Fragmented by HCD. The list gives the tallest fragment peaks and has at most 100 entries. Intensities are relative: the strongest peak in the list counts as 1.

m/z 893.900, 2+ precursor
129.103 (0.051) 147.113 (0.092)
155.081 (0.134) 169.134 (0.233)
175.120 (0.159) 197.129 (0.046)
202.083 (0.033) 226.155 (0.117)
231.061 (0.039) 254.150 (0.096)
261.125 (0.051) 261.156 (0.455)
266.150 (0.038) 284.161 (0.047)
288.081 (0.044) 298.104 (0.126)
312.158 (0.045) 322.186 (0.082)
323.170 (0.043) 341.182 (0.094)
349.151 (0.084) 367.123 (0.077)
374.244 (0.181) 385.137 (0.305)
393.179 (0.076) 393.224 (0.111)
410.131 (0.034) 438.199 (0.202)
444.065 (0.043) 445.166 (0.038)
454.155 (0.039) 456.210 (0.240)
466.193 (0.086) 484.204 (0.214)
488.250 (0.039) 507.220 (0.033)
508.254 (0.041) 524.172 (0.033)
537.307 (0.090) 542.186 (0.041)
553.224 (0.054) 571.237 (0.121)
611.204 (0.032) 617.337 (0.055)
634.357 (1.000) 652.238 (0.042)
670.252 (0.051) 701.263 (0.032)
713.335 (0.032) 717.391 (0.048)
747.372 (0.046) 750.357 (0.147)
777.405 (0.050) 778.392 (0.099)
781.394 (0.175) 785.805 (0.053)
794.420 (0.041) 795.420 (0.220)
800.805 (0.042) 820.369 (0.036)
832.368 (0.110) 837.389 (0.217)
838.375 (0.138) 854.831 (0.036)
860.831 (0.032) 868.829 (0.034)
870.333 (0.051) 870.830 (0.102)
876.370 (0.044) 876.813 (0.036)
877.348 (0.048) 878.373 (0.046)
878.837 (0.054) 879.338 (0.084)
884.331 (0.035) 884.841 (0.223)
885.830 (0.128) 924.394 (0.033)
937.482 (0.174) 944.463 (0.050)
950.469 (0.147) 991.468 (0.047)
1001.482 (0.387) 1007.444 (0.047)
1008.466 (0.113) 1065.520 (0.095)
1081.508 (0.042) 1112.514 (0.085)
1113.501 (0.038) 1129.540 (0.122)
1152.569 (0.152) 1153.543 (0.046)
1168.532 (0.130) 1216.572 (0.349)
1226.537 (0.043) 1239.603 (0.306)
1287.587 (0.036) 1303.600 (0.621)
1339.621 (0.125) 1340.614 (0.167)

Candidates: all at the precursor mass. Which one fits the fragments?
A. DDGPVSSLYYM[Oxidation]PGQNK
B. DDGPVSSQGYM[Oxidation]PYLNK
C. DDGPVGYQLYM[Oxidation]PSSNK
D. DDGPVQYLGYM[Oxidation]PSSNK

Best fit: B
b and y ions that find a matching peak: 11 for A, 17 for B, 8 for C and 8 for D.

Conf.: 0.99
Peak annotations: y1-H2O (129.103), y1 (147.113), internal GP (155.081), internal PV-CO (169.134), internal PV (197.129), b2 (231.061), internal GPV (254.150), internal PY (261.125), y2 (261.156), internal PVS-H2O (266.150), internal PVS (284.161), b3 (288.081), internal GPVS (341.182), internal QGY (349.151), b4-H2O (367.123), y3 (374.244), b4 (385.137), a5 (456.210), b5-H2O (466.193), b5 (484.204), internal PYLN (488.250), y4 (537.307), b6-H2O (553.224), b6 (571.237), y5-NH3 (617.337), y5 (634.357), y6-CH4SO (717.391), y13^2 (750.357), y6 (781.394), y8-CH4SO (937.482), y7 (944.463), y8 (1001.482), y9-NH3 (1112.514), y9 (1129.540), y10-CH4SO (1152.569), y10 (1216.572), y11-CH4SO (1239.603), y11 (1303.600)